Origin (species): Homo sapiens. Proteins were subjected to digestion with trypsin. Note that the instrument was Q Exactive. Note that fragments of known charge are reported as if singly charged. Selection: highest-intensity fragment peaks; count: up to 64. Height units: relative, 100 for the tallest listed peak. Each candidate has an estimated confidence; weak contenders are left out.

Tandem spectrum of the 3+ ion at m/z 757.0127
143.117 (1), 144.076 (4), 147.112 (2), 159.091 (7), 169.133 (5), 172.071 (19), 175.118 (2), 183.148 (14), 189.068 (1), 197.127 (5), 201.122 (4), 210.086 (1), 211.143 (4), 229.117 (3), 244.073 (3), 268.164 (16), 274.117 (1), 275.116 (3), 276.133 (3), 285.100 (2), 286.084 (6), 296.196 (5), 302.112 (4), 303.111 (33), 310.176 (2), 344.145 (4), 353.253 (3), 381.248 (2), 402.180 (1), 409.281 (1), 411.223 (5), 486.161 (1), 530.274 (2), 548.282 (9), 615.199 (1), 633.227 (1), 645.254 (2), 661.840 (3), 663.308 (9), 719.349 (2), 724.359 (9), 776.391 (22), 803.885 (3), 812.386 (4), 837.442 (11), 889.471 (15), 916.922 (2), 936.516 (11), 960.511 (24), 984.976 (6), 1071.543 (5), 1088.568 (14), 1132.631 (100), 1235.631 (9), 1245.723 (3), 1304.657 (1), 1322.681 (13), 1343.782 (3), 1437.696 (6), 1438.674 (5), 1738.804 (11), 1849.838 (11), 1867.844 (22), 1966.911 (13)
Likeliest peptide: NGMVEDWDSFQAILDHTYK [99%]
Explained intensity: 58% | Bond coverage: 17 of 18 | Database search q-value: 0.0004 | Source protein: Actin-like protein 6A (ACTL6A, O96019) | Location: 90-108 | Taxon: Homo sapiens | Stretches of unproven order: N1-G2
Fragment assignments: a2+ at 144.076 | y1+ at 147.112 | imm. W at 159.091 | b2+ at 172.071 | internal-GM at 189.068 | internal-VE-CO at 201.122 | internal-VE at 229.117 | internal-DW-CO at 274.117 | a3+ at 275.116 | internal-FQ at 276.133 | b3-H2O+ at 285.100 | b3-NH3+ at 286.084 | internal-DW at 302.112 | b3+ at 303.111 | y2+ at 310.176 | internal-VED at 344.145 | b4+ at 402.180 | y3+ at 411.223 | y4-H2O+ at 530.274 | y4+ at 548.282 | y11++ at 661.840 | y5+ at 663.308 | y12++ at 719.349 | y6+ at 776.391 | y13-NH3++ at 803.885 | y13++ at 812.386 | y7+ at 889.471 | y8+ at 960.511 | y9-NH3+ at 1071.543 | y9+ at 1088.568 | y10+ at 1235.631 | y11-H2O+ at 1304.657 | y11+ at 1322.681 | y12+ at 1437.696 | y14+ at 1738.804 | y15-H2O+ at 1849.838 | y15+ at 1867.844 | y16+ at 1966.911